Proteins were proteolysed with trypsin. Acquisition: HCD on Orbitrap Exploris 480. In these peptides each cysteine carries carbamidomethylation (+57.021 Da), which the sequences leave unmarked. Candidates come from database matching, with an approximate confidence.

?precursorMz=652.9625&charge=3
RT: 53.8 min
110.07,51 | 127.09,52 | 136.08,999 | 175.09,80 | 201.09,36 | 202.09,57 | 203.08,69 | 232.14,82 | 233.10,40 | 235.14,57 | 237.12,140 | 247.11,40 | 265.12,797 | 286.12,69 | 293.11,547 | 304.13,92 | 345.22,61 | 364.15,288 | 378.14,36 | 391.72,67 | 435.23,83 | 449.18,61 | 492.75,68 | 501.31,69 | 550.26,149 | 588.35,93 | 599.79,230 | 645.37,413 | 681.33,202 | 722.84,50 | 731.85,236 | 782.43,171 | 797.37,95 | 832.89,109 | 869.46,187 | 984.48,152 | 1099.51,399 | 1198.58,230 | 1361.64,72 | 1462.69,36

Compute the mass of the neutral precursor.
1955.866 Da, calculated as (m/z − 1.00728) × 3.

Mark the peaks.
232.14 y2 +GR; 345.22 y3 +L; 501.31 y5 +GV; 588.35 y6 +S; 645.37 y7 +G; 782.43 y8 +H; 391.72 y8++; 869.46 y9 +S; 435.23 y9++; 984.48 y10 +D; 492.75 y10++; 1099.51 y11 +D; 550.26 y11++; 1198.58 y12 +V; 599.79 y12++; 1361.64 y13 +Y; 681.33 y13++; 1462.69 y14 +T; 731.85 y14++; 797.37 y15++ +M; 832.89 y16++ +A; 293.11 b2 +YE; 364.15 b3 +A; 722.84 y14-H2O++; 265.12 a2; 175.09 internal AM-CO; 201.09 internal EA; 203.08 internal AM; 233.10 internal MT; 286.12 internal AMT-H2O; 304.13 internal AMT; 110.07 imm. H; 136.08 imm. Y

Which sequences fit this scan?
- YEAMTYVDDSHGSGVLGR - firm

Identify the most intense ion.
The ion imm. Y accounts for m/z 136.08: the immonium ion of tyrosine.

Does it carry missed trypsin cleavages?
It has none.

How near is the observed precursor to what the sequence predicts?
Calculated m/z: 652.9634; error: -1.4 ppm.

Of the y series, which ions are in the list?
y2, y3, y5, y6, y7, y8, y9, y10, y11, y12, y13, y14, y15 and y16.